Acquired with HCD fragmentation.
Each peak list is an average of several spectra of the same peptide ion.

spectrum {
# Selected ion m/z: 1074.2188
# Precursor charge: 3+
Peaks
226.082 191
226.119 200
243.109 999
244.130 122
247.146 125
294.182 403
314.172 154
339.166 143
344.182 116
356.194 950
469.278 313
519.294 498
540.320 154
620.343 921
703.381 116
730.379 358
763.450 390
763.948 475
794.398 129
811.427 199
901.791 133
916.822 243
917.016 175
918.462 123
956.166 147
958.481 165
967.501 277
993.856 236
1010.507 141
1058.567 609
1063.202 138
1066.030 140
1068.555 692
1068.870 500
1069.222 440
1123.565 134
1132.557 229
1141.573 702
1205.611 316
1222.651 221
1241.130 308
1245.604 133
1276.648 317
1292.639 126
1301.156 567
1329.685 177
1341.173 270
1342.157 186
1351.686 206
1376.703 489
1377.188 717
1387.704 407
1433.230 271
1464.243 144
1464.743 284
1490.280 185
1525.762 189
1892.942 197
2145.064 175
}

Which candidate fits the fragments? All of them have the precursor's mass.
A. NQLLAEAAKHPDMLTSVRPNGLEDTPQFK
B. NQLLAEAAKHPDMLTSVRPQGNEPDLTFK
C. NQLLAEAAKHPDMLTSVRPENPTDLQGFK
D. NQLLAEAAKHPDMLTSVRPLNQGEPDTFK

Selected: A, NQLLAEAAKHPDMLTSVRPNGLEDTPQFK. Matched b and y fragment ions: 21 for A, 17 for B, 17 for C and 17 for D.

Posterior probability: 99%
Ion assignments: y2 +FK at 294.18; y4 +PQ at 519.29; y5 +T at 620.34; y11 at 1245.60; y14++ +SVR at 794.40; y19 at 2145.06; y20++ +H at 1141.57; y21++ +K at 1205.61; y22++ +A at 1241.13; y23++ +A at 1276.65; y24++ +E at 1341.17; y25++ +A at 1376.70; y26++ +L at 1433.23; b2 +NQ at 243.11; b3 +L at 356.19; b4 +L at 469.28; b5 +A at 540.32; b8 +EAA at 811.43; b24++ at 1301.16; b25++ +T at 1351.69; b27++ +PQ at 1464.24; y17-NH3++ at 958.48; y20-H2O++ at 1132.56; b2-NH3 at 226.08; b3-NH3 at 339.17; b10-H2O at 1058.57; b24-NH3++ at 1292.64; precursor-NH3+++ at 1068.56; internal PQ at 226.12; internal LAE at 314.17; y25++ iso1 at 1377.19; b27++ iso1 at 1464.74